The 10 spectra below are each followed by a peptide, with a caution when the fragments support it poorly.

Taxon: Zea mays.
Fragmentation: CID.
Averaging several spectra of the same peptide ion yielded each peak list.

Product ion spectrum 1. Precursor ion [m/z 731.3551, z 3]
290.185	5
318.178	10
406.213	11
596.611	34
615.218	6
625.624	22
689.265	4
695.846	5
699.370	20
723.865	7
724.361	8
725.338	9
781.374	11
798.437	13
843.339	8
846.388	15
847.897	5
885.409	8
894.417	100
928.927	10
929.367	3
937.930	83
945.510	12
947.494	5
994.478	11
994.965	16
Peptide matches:
  GFISPEDGSEDLFVHQSSIK, probability 0.90
Bonds covered: 8 of 19
Assignments:
290.185	5 "a(3)+"
318.178	10 "b(3)+"
406.213	11 "unknown"
596.611	34 "unknown"
615.218	6 "int(PEDGSE)"
625.624	22 "y(17)+++"
689.265	4 "unknown"
695.846	5 "unknown"
699.370	20 "y(6)+"
723.865	7 "y(13)++"
724.361	8 "y(13)++ iso1"
725.338	9 "precursor-H2O+++"
781.374	11 "y(14)++"
798.437	13 "y(7)+"
843.339	8 "unknown"
846.388	15 "unknown"
847.897	5 "unknown"
885.409	8 "y(16)-H2O++"
894.417	100 "y(16)++"
928.927	10 "y(17)-H2O++"
929.367	3 "unknown"
937.930	83 "y(17)++"
945.510	12 "y(8)+"
947.494	5 "unknown"
994.478	11 "y(18)++"
994.965	16 "y(18)++ iso1"

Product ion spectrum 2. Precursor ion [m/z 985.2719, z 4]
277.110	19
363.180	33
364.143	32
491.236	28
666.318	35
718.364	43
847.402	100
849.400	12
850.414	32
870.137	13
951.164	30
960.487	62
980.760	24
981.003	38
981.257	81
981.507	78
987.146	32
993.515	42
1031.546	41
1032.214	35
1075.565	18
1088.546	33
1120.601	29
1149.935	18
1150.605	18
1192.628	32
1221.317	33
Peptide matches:
  FESPSGQLLIQILQSHPHLIPATVDQQLENLQSEK, probability 0.90
Bonds covered: 11 of 34
Assignments:
277.110	19 "b(2)+"
363.180	33 "y(3)+"
364.143	32 "b(3)+"
491.236	28 "y(4)+"
666.318	35 "y(11)++"
718.364	43 "y(6)+"
847.402	100 "y(7)+"
849.400	12 "unknown"
850.414	32 "y(15)++"
870.137	13 "unknown"
951.164	30 "unknown"
960.487	62 "y(8)+"
980.760	24 "precursor-H2O++++"
981.003	38 "precursor-NH3++++"
981.257	81 "precursor-NH3++++ iso1"
981.507	78 "precursor-NH3++++ iso2"
987.146	32 "unknown"
993.515	42 "b(27)+++"
1031.546	41 "y(27)+++"
1032.214	35 "unknown"
1075.565	18 "unknown"
1088.546	33 "y(9)+"
1120.601	29 "unknown"
1149.935	18 "b(31)+++"
1150.605	18 "unknown"
1192.628	32 "unknown"
1221.317	33 "y(33)+++"

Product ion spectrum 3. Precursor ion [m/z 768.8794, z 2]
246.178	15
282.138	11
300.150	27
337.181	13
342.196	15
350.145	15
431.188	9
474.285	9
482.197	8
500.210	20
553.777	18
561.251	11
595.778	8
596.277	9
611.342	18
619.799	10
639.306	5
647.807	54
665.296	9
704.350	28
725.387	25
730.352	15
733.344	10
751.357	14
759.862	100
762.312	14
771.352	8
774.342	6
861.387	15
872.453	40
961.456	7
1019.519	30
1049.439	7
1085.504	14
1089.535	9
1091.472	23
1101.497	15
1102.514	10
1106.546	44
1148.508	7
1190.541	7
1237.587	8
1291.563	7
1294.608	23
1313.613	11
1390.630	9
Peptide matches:
  ELGMSFFNHEVVK, probability 0.99
Bonds covered: 11 of 12
Assignments:
246.178	15 "y(2)+"
282.138	11 "b(3)-H2O+"
300.150	27 "b(3)+"
337.181	13 "unknown"
342.196	15 "unknown"
350.145	15 "unknown"
431.188	9 "b(4)+"
474.285	9 "y(4)+"
482.197	8 "unknown"
500.210	20 "b(5)-H2O+"
553.777	18 "y(9)++"
561.251	11 "unknown"
595.778	8 "unknown"
596.277	9 "unknown"
611.342	18 "y(5)+"
619.799	10 "unknown"
639.306	5 "unknown"
647.807	54 "y(11)++"
665.296	9 "b(6)+"
704.350	28 "y(12)++"
725.387	25 "y(6)+"
730.352	15 "unknown"
733.344	10 "unknown"
751.357	14 "unknown"
759.862	100 "precursor-H2O++"
762.312	14 "unknown"
771.352	8 "unknown"
774.342	6 "unknown"
861.387	15 "unknown"
872.453	40 "y(7)+"
961.456	7 "unknown"
1019.519	30 "y(8)+"
1049.439	7 "unknown"
1085.504	14 "unknown"
1089.535	9 "y(9)-NH3+"
1091.472	23 "unknown"
1101.497	15 "unknown"
1102.514	10 "unknown"
1106.546	44 "y(9)+"
1148.508	7 "unknown"
1190.541	7 "unknown"
1237.587	8 "y(10)+"
1291.563	7 "b(11)+"
1294.608	23 "y(11)+"
1313.613	11 "unknown"
1390.630	9 "b(12)+"

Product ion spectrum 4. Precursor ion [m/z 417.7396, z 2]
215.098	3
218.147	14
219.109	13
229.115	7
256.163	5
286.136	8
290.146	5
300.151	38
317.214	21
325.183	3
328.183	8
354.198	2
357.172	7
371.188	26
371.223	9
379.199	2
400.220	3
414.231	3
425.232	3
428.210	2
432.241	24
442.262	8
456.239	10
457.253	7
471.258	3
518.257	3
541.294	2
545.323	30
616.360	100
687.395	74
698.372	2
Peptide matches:
  FAALDVAK, probability 0.99
Bonds covered: 6 of 7
Assignments:
215.098	3 "int(DV)"
218.147	14 "y(2)+"
219.109	13 "b(2)+"
229.115	7 "int(LD)"
256.163	5 "int(AAL)"
286.136	8 "int(DVA)"
290.146	5 "b(3)+"
300.151	38 "int(ALD)"
317.214	21 "y(3)+"
325.183	3 "unknown"
328.183	8 "int(LDV)"
354.198	2 "unknown"
357.172	7 "unknown"
371.188	26 "int(AALD)"
371.223	9 "unknown"
379.199	2 "unknown"
400.220	3 "unknown"
414.231	3 "y(4)-H2O+"
425.232	3 "unknown"
428.210	2 "unknown"
432.241	24 "y(4)+"
442.262	8 "unknown"
456.239	10 "unknown"
457.253	7 "unknown"
471.258	3 "unknown"
518.257	3 "b(5)+"
541.294	2 "unknown"
545.323	30 "y(5)+"
616.360	100 "y(6)+"
687.395	74 "y(7)+"
698.372	2 "unknown"

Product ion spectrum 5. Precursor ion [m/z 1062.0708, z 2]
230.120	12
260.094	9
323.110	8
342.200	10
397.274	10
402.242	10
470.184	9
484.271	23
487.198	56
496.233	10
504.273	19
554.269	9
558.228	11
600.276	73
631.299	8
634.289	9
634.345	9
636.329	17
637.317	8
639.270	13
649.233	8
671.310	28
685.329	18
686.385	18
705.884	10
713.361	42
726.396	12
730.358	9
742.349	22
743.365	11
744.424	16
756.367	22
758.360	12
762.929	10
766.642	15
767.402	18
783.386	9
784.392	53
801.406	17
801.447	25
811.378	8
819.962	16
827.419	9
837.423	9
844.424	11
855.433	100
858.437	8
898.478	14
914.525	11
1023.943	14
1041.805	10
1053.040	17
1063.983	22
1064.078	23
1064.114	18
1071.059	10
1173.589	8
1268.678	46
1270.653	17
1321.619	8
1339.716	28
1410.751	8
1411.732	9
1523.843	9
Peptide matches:
  EEEVILAAPDAALGSGGVVLGR, probability 0.90
Bonds covered: 8 of 21
Assignments:
230.120	12 "unknown"
260.094	9 "unknown"
323.110	8 "unknown"
342.200	10 "int(EVI)"
397.274	10 "int(VILA)"
402.242	10 "unknown"
470.184	9 "unknown"
484.271	23 "unknown"
487.198	56 "b(4)+"
496.233	10 "unknown"
504.273	19 "unknown"
554.269	9 "unknown"
558.228	11 "unknown"
600.276	73 "b(5)+"
631.299	8 "unknown"
634.289	9 "unknown"
634.345	9 "unknown"
636.329	17 "unknown"
637.317	8 "unknown"
639.270	13 "unknown"
649.233	8 "unknown"
671.310	28 "unknown"
685.329	18 "unknown"
686.385	18 "unknown"
705.884	10 "y(16)++"
713.361	42 "b(6)+"
726.396	12 "unknown"
730.358	9 "unknown"
742.349	22 "unknown"
743.365	11 "unknown"
744.424	16 "y(8)+"
756.367	22 "unknown"
758.360	12 "unknown"
762.929	10 "unknown"
766.642	15 "unknown"
767.402	18 "unknown"
783.386	9 "unknown"
784.392	53 "b(7)+"
801.406	17 "unknown"
801.447	25 "y(9)+"
811.378	8 "unknown"
819.962	16 "unknown"
827.419	9 "unknown"
837.423	9 "b(8)-H2O+"
844.424	11 "unknown"
855.433	100 "b(8)+"
858.437	8 "unknown"
898.478	14 "unknown"
914.525	11 "y(10)+"
1023.943	14 "unknown"
1041.805	10 "unknown"
1053.040	17 "precursor-H2O++"
1063.983	22 "unknown"
1064.078	23 "unknown"
1064.114	18 "unknown"
1071.059	10 "unknown"
1173.589	8 "unknown"
1268.678	46 "y(14)+"
1270.653	17 "unknown"
1321.619	8 "unknown"
1339.716	28 "y(15)+"
1410.751	8 "y(16)+"
1411.732	9 "y(16)+ iso1"
1523.843	9 "y(17)+"

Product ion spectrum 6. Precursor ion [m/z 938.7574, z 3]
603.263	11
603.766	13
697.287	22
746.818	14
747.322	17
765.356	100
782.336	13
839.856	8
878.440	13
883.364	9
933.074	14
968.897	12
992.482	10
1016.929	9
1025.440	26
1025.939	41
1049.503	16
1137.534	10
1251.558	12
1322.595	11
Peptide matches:
  GNNVDHFSMYLDVADSGNLPYGWSR, probability 0.90
Bonds covered: 8 of 24
Assignments:
603.263	11 "unknown"
603.766	13 "unknown"
697.287	22 "b(12)++"
746.818	14 "b(13)++"
747.322	17 "b(13)++ iso1"
765.356	100 "y(6)+"
782.336	13 "b(14)++"
839.856	8 "b(15)++"
878.440	13 "y(7)+"
883.364	9 "b(16)++"
933.074	14 "precursor-NH3+++"
968.897	12 "b(18)++"
992.482	10 "y(8)+"
1016.929	9 "b(19)-NH3++"
1025.440	26 "b(19)++"
1025.939	41 "b(19)++ iso1"
1049.503	16 "y(9)+"
1137.534	10 "unknown"
1251.558	12 "y(11)+"
1322.595	11 "y(12)+"

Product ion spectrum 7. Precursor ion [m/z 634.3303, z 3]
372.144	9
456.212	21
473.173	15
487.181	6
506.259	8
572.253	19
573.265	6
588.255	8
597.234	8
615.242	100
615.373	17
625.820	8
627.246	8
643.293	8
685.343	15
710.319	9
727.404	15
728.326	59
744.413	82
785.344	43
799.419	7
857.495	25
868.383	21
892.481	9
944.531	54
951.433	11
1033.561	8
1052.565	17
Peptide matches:
  GHYDAALGTASIENQILK, probability 0.90
Bonds covered: 8 of 17
Assignments:
372.144	9 "int(ENQ)"
456.212	21 "unknown"
473.173	15 "b(4)+"
487.181	6 "int(HYDA)"
506.259	8 "unknown"
572.253	19 "unknown"
573.265	6 "unknown"
588.255	8 "unknown"
597.234	8 "b(6)-H2O+"
615.242	100 "b(6)+"
615.373	17 "y(5)+"
625.820	8 "unknown"
627.246	8 "unknown"
643.293	8 "unknown"
685.343	15 "unknown"
710.319	9 "b(7)-H2O+"
727.404	15 "unknown"
728.326	59 "b(7)+"
744.413	82 "y(6)+"
785.344	43 "b(8)+"
799.419	7 "unknown"
857.495	25 "y(7)+"
868.383	21 "b(9)-H2O+"
892.481	9 "unknown"
944.531	54 "y(8)+"
951.433	11 "unknown"
1033.561	8 "unknown"
1052.565	17 "unknown"

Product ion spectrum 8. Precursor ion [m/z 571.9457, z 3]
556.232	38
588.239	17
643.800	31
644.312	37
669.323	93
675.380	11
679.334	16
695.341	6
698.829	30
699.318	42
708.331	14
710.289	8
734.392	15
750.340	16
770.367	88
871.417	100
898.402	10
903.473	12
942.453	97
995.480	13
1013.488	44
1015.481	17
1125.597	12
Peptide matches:
  GELQC[Carbamidomethyl]IAATTLDEHR, probability 0.99
Bonds covered: 8 of 14
Assignments:
556.232	38 "y(4)+"
588.239	17 "b(5)+"
643.800	31 "y(11)++"
644.312	37 "y(11)++ iso1"
669.323	93 "y(5)+"
675.380	11 "unknown"
679.334	16 "unknown"
695.341	6 "unknown"
698.829	30 "y(12)-H2O++"
699.318	42 "y(12)-NH3++"
708.331	14 "unknown"
710.289	8 "unknown"
734.392	15 "unknown"
750.340	16 "unknown"
770.367	88 "y(6)+"
871.417	100 "y(7)+"
898.402	10 "unknown"
903.473	12 "unknown"
942.453	97 "y(8)+"
995.480	13 "y(9)-H2O+"
1013.488	44 "y(9)+"
1015.481	17 "unknown"
1125.597	12 "unknown"

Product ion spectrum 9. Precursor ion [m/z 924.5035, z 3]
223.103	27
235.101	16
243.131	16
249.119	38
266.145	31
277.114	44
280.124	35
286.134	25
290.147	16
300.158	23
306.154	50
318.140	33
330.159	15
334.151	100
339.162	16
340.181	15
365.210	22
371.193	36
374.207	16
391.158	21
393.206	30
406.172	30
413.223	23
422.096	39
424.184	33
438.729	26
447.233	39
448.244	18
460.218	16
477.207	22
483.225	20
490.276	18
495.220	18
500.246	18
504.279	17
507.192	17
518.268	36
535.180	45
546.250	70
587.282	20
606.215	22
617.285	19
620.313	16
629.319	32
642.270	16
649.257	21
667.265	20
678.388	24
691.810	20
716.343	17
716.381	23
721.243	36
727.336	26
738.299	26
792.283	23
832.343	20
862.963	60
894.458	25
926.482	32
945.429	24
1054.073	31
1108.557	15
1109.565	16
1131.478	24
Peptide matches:
  FWLAFPVSVPPLGFNTYFVSNLKK, probability 0.60
Assignments:
223.103	27 "unknown"
235.101	16 "unknown"
243.131	16 "unknown"
249.119	38 "unknown"
266.145	31 "unknown"
277.114	44 "unknown"
280.124	35 "unknown"
286.134	25 "unknown"
290.147	16 "unknown"
300.158	23 "unknown"
306.154	50 "a(2)+"
318.140	33 "unknown"
330.159	15 "unknown"
334.151	100 "b(2)+"
339.162	16 "unknown"
340.181	15 "unknown"
365.210	22 "unknown"
371.193	36 "unknown"
374.207	16 "unknown"
391.158	21 "unknown"
393.206	30 "unknown"
406.172	30 "unknown"
413.223	23 "unknown"
422.096	39 "unknown"
424.184	33 "unknown"
438.729	26 "unknown"
447.233	39 "b(3)+"
448.244	18 "b(3)+ iso1"
460.218	16 "unknown"
477.207	22 "unknown"
483.225	20 "unknown"
490.276	18 "a(4)+"
495.220	18 "unknown"
500.246	18 "unknown"
504.279	17 "unknown"
507.192	17 "unknown"
518.268	36 "b(4)+"
535.180	45 "unknown"
546.250	70 "unknown"
587.282	20 "unknown"
606.215	22 "unknown"
617.285	19 "unknown"
620.313	16 "unknown"
629.319	32 "unknown"
642.270	16 "unknown"
649.257	21 "unknown"
667.265	20 "unknown"
678.388	24 "unknown"
691.810	20 "unknown"
716.343	17 "unknown"
716.381	23 "unknown"
721.243	36 "unknown"
727.336	26 "unknown"
738.299	26 "unknown"
792.283	23 "unknown"
832.343	20 "unknown"
862.963	60 "y(15)++"
894.458	25 "unknown"
926.482	32 "unknown"
945.429	24 "unknown"
1054.073	31 "y(19)++"
1108.557	15 "unknown"
1109.565	16 "unknown"
1131.478	24 "unknown"

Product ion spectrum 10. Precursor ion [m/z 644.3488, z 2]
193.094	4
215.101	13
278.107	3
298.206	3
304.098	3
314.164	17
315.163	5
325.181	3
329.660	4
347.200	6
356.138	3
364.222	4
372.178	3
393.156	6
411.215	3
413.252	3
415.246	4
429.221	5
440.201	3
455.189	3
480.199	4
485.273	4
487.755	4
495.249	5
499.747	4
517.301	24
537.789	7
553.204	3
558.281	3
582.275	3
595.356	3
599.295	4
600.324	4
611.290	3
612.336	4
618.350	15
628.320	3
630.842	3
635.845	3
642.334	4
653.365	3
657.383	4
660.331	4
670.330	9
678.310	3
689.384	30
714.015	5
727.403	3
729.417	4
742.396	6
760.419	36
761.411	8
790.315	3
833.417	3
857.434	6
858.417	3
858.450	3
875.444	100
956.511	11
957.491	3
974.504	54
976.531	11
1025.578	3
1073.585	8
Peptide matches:
  DVVVDAATGIATR, probability 0.99
Bonds covered: 8 of 12
Assignments:
193.094	4 "unknown"
215.101	13 "b(2)+"
278.107	3 "unknown"
298.206	3 "int(VVV)"
304.098	3 "unknown"
314.164	17 "b(3)+"
315.163	5 "b(3)+ iso1"
325.181	3 "unknown"
329.660	4 "unknown"
347.200	6 "y(3)+"
356.138	3 "unknown"
364.222	4 "unknown"
372.178	3 "unknown"
393.156	6 "unknown"
411.215	3 "unknown"
413.252	3 "unknown"
415.246	4 "unknown"
429.221	5 "y(9)-H2O++"
440.201	3 "unknown"
455.189	3 "unknown"
480.199	4 "unknown"
485.273	4 "unknown"
487.755	4 "y(10)++"
495.249	5 "unknown"
499.747	4 "unknown"
517.301	24 "y(5)+"
537.789	7 "unknown"
553.204	3 "unknown"
558.281	3 "unknown"
582.275	3 "unknown"
595.356	3 "unknown"
599.295	4 "b(6)+"
600.324	4 "y(6)-H2O+"
611.290	3 "unknown"
612.336	4 "unknown"
618.350	15 "y(6)+"
628.320	3 "unknown"
630.842	3 "unknown"
635.845	3 "unknown"
642.334	4 "a(7)+"
653.365	3 "unknown"
657.383	4 "unknown"
660.331	4 "unknown"
670.330	9 "b(7)+"
678.310	3 "unknown"
689.384	30 "y(7)+"
714.015	5 "unknown"
727.403	3 "unknown"
729.417	4 "unknown"
742.396	6 "y(8)-H2O+"
760.419	36 "y(8)+"
761.411	8 "y(8)+ iso1"
790.315	3 "unknown"
833.417	3 "unknown"
857.434	6 "y(9)-H2O+"
858.417	3 "y(9)-NH3+"
858.450	3 "y(9)-H2O+ iso1"
875.444	100 "y(9)+"
956.511	11 "y(10)-H2O+"
957.491	3 "y(10)-NH3+"
974.504	54 "y(10)+"
976.531	11 "unknown"
1025.578	3 "unknown"
1073.585	8 "y(11)+"